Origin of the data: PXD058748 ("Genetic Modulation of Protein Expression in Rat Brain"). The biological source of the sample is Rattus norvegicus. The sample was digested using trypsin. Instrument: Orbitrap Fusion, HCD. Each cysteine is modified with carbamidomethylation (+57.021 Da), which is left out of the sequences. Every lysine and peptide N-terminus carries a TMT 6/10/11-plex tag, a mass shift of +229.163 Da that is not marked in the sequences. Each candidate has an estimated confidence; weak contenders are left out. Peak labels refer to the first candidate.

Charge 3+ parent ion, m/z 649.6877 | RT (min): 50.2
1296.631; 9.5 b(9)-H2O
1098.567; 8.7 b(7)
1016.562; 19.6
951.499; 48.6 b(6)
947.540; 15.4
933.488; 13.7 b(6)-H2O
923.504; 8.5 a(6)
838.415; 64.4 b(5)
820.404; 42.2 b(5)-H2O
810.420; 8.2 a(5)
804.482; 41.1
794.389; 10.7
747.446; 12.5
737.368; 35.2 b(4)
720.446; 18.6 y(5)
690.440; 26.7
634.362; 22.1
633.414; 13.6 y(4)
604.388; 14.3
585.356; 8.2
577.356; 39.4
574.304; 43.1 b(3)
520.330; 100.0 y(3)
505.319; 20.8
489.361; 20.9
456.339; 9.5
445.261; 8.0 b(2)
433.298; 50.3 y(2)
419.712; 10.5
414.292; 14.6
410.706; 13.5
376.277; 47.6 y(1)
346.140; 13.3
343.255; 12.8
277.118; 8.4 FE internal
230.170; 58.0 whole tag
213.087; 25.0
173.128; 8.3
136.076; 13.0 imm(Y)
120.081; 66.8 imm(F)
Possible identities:
1. NTEYTLFESISGK [99%]
Mass error: +0.5 ppm; Explained intensity: 65%; Backbone bonds with an ion: 11 of 12; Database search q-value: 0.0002; Source protein: Leukemia inhibitory factor receptor (Lifr, O70535); Neutral mass: 1946.041 Da; Stretches of unproven order: N1-T2
Probably mixed in: LAYINPDLALEEK (3+), giving 414.292 b(2), 505.319 y(2), 577.356 b(3), 634.362 y(3), 690.440 b(4), 747.446 y(4), 804.482 b(5), 1016.562 b(7)